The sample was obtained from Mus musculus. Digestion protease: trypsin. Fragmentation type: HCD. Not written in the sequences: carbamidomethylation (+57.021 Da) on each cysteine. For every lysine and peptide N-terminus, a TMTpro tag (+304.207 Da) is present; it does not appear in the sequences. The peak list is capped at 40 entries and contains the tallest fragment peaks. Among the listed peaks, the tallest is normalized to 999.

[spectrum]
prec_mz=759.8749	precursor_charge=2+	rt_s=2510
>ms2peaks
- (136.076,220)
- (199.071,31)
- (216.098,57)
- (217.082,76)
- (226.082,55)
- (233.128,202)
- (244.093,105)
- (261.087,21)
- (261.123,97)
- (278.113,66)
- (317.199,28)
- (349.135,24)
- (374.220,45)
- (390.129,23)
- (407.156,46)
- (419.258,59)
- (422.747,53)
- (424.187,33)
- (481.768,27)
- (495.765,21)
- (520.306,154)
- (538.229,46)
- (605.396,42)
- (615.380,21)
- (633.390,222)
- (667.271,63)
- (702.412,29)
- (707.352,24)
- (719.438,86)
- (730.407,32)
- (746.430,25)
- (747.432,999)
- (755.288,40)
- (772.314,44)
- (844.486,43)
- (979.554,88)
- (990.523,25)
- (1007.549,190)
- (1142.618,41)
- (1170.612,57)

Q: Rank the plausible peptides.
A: NTLNPYYNES
Confidence: 0.99

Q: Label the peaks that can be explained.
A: 349.135 y3 +NES, 772.314 y6 +PYY, 419.258 b1 +N, 520.306 b2 +T, 633.390 b3 +L, 747.432 b4 +N, 844.486 b5 +P, 1007.549 b6 +Y, 1170.612 b7 +Y, 217.082 y2-H2O, 755.288 y6-NH3, 615.380 b3-H2O, 730.407 b4-NH3, 990.523 b6-NH3, 605.396 a3, 719.438 a4, 979.554 a6, 1142.618 a7, 216.098 NE-CO internal, 226.082 NE-H2O internal, 233.128 PY-CO internal, 244.093 NE internal, 261.123 PY internal, 278.113 YN internal, 407.156 YNE internal, 424.187 PYY internal, 538.229 NPYY internal, 667.271 PYYNE internal, 136.076 imm. Y